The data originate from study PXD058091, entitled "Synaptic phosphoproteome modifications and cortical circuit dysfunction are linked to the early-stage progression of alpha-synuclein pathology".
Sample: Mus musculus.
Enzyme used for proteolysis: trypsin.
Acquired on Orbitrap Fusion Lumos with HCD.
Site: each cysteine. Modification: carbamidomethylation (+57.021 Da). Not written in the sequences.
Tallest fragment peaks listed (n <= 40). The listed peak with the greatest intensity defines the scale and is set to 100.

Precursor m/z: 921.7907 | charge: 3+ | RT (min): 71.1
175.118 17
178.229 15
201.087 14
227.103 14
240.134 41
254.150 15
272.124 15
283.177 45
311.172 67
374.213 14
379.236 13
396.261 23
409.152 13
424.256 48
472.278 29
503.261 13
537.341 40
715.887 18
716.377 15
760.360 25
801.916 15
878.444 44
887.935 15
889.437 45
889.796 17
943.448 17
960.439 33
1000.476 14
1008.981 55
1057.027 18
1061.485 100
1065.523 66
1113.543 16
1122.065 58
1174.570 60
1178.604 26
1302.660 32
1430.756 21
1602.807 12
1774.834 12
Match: GIS[+79.9663]ALLLNQGNGDKKITAEQEEAQR
Conf.: highly likely
Modified residues: phosphorylation on S3 | Molecular formula: C112H192N35O44P | Precursor mass error: -3.5 ppm | Stretches of unproven order: G1-A4, L5-N11, G12-D13, A18-E19, Q20-E21, A23-Q24
Labelled peaks:
175.118 17 y1
178.229 15 n/a
201.087 14 int AE
227.103 14 n/a
240.134 41 b3-H3PO4
254.150 15 n/a
272.124 15 n/a
283.177 45 n/a
311.172 67 b4-H3PO4
374.213 14 y3
379.236 13 n/a
396.261 23 n/a
409.152 13 b4
424.256 48 b5-H3PO4
472.278 29 n/a
503.261 13 y4
537.341 40 b6-H3PO4
715.887 18 y12^2
716.377 15 n/a
760.360 25 y6
801.916 15 y14^2
878.444 44 y16-H2O^2
887.935 15 n/a
889.437 45 n/a
889.796 17 n/a
943.448 17 n/a
960.439 33 y8
1000.476 14 n/a
1008.981 55 n/a
1057.027 18 n/a
1061.485 100 y9
1065.523 66 n/a
1113.543 16 n/a
1122.065 58 b21-H2O^2
1174.570 60 y10
1178.604 26 n/a
1302.660 32 y11
1430.756 21 y12
1602.807 12 y14
1774.834 12 n/a